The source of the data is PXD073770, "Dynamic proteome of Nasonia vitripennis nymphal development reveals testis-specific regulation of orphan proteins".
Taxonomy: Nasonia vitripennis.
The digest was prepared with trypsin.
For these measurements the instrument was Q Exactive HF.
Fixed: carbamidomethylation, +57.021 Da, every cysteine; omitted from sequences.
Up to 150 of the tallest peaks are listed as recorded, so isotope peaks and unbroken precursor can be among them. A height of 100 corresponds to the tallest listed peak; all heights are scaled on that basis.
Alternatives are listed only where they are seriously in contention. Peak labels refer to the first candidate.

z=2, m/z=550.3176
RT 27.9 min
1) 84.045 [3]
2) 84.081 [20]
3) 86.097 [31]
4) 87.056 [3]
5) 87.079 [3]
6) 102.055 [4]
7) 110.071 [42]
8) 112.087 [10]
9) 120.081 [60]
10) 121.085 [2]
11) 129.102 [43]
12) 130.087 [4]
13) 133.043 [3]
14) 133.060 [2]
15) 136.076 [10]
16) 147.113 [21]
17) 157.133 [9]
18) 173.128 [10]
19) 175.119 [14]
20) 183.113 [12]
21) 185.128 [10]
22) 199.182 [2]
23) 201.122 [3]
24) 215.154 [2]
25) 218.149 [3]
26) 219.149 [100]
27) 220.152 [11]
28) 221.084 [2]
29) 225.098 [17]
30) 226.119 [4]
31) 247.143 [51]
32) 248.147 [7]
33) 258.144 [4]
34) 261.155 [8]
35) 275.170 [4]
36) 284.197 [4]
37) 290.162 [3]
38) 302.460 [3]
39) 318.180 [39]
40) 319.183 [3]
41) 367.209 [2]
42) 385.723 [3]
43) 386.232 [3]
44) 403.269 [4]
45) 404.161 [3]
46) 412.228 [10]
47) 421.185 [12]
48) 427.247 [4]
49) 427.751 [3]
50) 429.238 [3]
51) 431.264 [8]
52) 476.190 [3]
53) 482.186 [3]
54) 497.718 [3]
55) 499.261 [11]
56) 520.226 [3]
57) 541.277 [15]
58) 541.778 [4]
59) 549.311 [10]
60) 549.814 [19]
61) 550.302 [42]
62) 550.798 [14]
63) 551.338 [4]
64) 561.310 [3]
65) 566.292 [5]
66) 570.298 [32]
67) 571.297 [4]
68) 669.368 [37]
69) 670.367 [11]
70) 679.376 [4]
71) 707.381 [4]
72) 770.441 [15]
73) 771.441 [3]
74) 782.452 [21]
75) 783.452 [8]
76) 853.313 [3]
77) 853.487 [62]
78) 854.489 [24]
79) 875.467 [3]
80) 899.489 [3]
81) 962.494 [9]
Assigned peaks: 147.113 y1 +K, 275.170 y2 +Q, 412.228 y3 +H, 499.261 y4 +S, 570.298 y5 +A, 669.368 y6 +V, 782.452 y7 +L, 853.487 y8 +A, 427.247 y8^2, 247.143 b2 +FV, 318.180 b3 +A, 431.264 b4 +L, 129.102 y1-18, 130.087 y1-17, 258.144 y2-17, 219.149 a2, 403.269 a4, 157.133 int AL-28, 185.128 int AL, 225.098 int SH, 284.197 int VAL, 84.045 immonium Q-17, 84.081 immonium K-17, 86.097 immonium L/I, 110.071 immonium H, 120.081 immonium F, 121.085 immonium F isotope, 220.152 a2 isotope, 248.147 b2 isotope, 319.183 b3 isotope, 427.751 y8^2 isotope, 571.297 y5 isotope, 670.367 y6 isotope, 783.452 y7 isotope, 854.489 y8 isotope
Interpretation: FVALVASHQK
Probability: 99%
Theoretical neutral mass: 1098.6186 Da
Precursor mass error: +1.9 ppm
Intensity explained: 71%